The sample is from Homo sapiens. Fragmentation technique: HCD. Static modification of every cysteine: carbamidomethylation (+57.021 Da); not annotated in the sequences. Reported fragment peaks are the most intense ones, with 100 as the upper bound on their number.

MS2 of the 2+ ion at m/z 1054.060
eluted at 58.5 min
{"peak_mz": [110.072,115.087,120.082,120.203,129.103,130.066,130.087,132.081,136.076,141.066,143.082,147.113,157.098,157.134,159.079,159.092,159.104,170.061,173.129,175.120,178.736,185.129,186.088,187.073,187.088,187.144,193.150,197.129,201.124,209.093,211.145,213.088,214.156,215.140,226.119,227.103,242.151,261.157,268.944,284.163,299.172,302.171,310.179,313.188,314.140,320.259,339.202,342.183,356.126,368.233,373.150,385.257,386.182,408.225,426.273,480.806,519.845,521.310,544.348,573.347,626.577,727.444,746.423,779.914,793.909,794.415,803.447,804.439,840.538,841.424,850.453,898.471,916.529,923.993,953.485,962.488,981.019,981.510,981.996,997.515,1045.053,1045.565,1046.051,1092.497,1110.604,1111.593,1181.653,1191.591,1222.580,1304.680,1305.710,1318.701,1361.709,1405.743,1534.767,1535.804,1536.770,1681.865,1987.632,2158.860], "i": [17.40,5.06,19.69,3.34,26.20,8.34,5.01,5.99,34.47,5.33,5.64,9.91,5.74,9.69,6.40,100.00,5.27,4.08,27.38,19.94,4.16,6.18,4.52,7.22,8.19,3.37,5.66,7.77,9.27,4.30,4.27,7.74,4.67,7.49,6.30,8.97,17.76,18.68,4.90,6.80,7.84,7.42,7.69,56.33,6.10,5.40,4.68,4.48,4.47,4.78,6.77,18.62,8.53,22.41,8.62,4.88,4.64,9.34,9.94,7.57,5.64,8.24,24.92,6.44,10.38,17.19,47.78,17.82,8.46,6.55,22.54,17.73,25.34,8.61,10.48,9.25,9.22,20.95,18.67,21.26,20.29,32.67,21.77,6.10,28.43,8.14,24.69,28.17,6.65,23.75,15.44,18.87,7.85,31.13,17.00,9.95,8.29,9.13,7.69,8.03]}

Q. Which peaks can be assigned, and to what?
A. 147.113 is y1, 261.157 is y2, 408.225 is y3, 521.310 is y4, 746.423 is y6, 803.447 is y7, 916.529 is y8, 1110.604 is y10, 1181.653 is y11, 1318.701 is y12, 1405.743 is y13, 1534.767 is y14, 1681.865 is y15, 841.424 is y15^2+, 185.129 is b2, 313.188 is b3, 426.273 is b4, 573.347 is b5, 997.515 is b9, 1191.591 is b11, 1304.680 is b12, 1361.709 is b13, 793.909 is b15^2+, 850.453 is b16^2+, 923.993 is b17^2+, 981.019 is b18^2+, 129.103 is y1-18, 130.087 is y1-17, 953.485 is y17-17^2+, 157.134 is a2, 1045.053 is parent-18^2+, 1045.565 is parent-17^2+, 214.156 is LQ-28 internal, 226.119 is PQ internal, 242.151 is LQ internal, 339.202 is PQL internal, 110.072 is H immonium, 120.082 is F immonium, 794.415 is b15^2+ isotope

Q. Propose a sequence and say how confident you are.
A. ALQLFESHAGHLGPQLFNK
Estimated confidence: firm, 99%